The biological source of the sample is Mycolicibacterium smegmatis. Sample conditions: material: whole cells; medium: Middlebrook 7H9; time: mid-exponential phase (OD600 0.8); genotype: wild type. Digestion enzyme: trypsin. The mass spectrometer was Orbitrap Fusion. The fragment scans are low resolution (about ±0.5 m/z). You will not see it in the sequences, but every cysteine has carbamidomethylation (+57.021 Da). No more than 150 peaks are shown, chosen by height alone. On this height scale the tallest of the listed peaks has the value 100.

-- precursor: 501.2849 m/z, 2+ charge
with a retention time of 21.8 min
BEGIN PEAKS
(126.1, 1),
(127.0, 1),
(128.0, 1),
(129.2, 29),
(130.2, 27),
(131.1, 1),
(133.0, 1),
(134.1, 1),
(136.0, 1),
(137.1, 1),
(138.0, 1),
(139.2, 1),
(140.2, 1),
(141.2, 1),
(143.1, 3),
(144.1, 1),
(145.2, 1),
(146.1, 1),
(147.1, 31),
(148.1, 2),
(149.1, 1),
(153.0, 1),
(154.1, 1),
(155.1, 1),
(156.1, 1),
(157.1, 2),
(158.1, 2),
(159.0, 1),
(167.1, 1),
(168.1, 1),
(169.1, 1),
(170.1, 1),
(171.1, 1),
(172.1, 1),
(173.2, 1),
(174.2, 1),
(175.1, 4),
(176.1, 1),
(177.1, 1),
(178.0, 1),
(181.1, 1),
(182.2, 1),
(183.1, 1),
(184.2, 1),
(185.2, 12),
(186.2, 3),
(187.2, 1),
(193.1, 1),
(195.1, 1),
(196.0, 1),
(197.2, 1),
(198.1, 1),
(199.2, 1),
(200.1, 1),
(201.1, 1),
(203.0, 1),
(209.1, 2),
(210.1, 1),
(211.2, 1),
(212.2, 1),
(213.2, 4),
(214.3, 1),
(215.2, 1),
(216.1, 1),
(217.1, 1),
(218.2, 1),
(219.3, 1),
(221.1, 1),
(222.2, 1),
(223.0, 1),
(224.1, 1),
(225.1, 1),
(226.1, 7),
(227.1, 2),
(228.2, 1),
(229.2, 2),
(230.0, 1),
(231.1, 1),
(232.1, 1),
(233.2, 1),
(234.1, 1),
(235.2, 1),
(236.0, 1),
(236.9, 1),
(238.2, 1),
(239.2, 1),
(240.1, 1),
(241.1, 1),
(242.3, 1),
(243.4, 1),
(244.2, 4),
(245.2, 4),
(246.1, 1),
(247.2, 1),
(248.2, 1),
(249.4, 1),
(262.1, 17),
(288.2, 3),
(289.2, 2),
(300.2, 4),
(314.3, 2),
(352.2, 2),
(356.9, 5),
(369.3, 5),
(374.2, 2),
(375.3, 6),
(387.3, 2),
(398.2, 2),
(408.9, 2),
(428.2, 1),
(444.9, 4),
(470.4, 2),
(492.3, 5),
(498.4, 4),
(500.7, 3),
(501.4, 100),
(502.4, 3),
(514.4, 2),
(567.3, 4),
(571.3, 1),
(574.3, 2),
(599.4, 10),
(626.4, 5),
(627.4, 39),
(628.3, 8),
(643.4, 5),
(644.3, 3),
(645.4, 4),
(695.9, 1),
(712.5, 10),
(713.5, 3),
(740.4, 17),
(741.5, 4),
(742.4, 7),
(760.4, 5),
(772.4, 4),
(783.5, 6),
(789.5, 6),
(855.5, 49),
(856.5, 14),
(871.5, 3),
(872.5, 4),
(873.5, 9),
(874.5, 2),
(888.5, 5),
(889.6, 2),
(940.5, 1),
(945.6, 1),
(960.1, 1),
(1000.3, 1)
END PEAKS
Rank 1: IVREELDK
How sure: almost certain, 99%
PTMs: none
Calculated mass: 1000.5553 Da
Error: -0.1 ppm
Intensity explained: 49%
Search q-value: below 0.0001
Observed mass: 1000.555 Da
Order taken from the database: none
Fragment annotation: 855.5 (b7), 627.4 (b5), 147.1 (y1), 129.2 (y1-H2O), 740.4 (b6), 262.1 (y2), 856.5 (b7 isotope), 185.2 (a2), 599.4 (a5), 628.3 (b5 isotope), 789.5 (y6), 375.3 (y3), 492.3 (prec-H2O++), 369.3 (b3), 888.5 (y7), 444.9 (y7++), 741.5 (b6 isotope), 213.2 (b2), 772.4 (y6-NH3), 498.4 (b4), 871.5 (y7-NH3), 470.4 (a4), 889.6 (y7 isotope), 352.2 (b3-NH3)